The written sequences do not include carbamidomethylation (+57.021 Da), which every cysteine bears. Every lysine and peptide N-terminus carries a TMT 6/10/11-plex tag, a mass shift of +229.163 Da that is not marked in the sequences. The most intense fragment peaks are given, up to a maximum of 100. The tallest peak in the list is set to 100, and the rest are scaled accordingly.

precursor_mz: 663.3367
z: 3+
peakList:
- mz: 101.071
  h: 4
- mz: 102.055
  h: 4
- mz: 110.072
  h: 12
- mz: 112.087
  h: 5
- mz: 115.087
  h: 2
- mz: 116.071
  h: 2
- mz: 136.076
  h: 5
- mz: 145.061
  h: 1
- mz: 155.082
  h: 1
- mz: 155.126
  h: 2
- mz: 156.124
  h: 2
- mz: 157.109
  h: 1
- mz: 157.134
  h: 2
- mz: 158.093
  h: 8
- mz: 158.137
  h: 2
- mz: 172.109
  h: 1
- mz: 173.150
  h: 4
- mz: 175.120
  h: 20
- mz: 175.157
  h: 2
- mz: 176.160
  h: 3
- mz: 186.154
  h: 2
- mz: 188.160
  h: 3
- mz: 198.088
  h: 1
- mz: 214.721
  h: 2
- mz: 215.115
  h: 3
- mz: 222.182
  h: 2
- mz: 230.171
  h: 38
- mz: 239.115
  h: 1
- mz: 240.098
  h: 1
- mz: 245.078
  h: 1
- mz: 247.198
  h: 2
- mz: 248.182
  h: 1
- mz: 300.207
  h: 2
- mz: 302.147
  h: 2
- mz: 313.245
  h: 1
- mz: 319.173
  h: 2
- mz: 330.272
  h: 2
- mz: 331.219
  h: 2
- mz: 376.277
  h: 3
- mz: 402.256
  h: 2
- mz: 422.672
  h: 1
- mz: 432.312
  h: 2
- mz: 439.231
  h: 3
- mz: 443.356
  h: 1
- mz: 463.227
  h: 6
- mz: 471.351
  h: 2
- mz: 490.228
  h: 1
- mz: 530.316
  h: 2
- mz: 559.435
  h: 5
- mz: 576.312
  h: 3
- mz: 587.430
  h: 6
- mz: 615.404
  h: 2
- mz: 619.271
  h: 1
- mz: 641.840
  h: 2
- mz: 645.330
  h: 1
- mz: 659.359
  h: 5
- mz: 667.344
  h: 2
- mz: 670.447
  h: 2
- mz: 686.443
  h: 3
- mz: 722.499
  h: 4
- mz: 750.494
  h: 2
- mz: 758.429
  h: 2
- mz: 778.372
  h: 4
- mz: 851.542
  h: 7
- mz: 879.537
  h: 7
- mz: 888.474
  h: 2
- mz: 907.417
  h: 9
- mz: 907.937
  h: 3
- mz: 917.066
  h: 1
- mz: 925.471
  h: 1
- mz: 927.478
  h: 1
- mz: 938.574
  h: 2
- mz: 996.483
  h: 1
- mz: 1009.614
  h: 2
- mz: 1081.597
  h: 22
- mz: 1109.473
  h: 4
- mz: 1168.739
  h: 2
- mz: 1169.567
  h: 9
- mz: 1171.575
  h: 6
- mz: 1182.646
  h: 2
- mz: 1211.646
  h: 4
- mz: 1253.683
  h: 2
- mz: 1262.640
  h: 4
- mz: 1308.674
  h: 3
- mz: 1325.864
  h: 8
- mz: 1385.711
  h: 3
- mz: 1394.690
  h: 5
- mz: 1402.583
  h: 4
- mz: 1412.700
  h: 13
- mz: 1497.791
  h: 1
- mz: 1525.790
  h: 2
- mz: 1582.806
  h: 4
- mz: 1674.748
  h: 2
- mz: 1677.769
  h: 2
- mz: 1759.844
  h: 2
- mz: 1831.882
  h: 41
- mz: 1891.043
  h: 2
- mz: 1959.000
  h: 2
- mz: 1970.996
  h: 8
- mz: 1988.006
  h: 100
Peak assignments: 102.055 is immonium E | 112.087 is immonium R-NH3 | 136.076 is immonium Y | 157.109 is y1-H2O | 158.093 is y1-NH3 | 175.120 is y1 | 215.115 is y2-NH3 | 230.171 is cleaved tag | 302.147 is y3-NH3 | 319.173 is y3 | 463.227 is y5 | 559.435 is a1 | 576.312 is y6 | 587.430 is b1 | 645.330 is y7-H2O | 722.499 is a2 | 750.494 is b2 | 778.372 is y8 | 851.542 is a3 | 879.537 is b3 | 907.417 is y9 | 1081.597 is b5 | 1109.473 is y11 | 1394.690 is b8-H2O | 1412.700 is b8 | 1497.791 is a9 | 1525.790 is b9 | 1582.806 is b10 | 1988.006 is p
Candidates:
  KYESDEDSLGSSGR (0.99)
Modified residues: only the fixed ones | Molecular formula: C77[13C]8H136N20[15N]2O32 | Theoretical neutral mass: 1986.9900 Da | Precursor mass error: -0.9 ppm | Share of listed intensity explained: 57% | Bond coverage: 10 of 13 | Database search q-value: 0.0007 | Taxon: Homo sapiens

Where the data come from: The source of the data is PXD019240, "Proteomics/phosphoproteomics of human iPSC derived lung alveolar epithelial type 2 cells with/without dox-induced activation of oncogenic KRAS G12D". Sample origin: Homo sapiens. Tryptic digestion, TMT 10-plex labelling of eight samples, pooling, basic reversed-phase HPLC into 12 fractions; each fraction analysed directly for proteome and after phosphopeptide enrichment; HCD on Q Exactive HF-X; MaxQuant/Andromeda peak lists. Sample conditions: strain: iPSC line with NKX2-1 GFP and SFTPC tdTomato reporters; material: iPSC-derived alveolar epithelial type 2 cells; genotype: doxycycline-inducible KRAS G12D in AAVS1; extract: whole proteome; tmt mix: doxycycline vs vehicle. The peptides come from proteins digested with trypsin. Tandem mass spectra were obtained on Q Exactive HF-X. Note that fragments of known charge are reported as if singly charged.